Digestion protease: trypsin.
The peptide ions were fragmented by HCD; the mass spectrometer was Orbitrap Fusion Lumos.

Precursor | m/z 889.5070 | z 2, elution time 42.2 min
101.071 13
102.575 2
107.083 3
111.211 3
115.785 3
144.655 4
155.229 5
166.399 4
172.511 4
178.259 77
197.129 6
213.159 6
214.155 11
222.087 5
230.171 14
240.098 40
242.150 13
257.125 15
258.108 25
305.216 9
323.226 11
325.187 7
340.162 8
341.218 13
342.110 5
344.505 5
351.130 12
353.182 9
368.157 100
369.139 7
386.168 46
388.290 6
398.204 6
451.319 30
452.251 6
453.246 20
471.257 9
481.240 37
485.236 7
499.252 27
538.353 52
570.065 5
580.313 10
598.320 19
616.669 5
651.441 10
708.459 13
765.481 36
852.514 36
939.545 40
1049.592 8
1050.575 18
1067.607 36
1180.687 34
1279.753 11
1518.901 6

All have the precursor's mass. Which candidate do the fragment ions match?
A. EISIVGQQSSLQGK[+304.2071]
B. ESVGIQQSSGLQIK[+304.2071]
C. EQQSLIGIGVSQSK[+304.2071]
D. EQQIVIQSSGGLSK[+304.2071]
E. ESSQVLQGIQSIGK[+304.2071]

Final answer: D, EQQIVIQSSGGLSK[+304.2071].

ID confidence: high
What each peak is:
451.32  y1
538.35  y2
651.44  y3
708.46  y4
765.48  y5
852.51  y6
939.55  y7
1067.61  y8
1180.69  y9
1279.75  y10
258.11  b2
386.17  b3
499.25  b4
598.32  b5
1049.59  y8-H2O
1050.58  y8-NH3
240.10  b2-H2O
368.16  b3-H2O
369.14  b3-NH3
481.24  b4-H2O
580.31  b5-H2O
471.26  a4
213.16  internal IV
214.16  internal QI-CO
242.15  internal QI
257.13  internal QQ
341.22  internal QIV
101.07  immonium Q
305.22  intact tag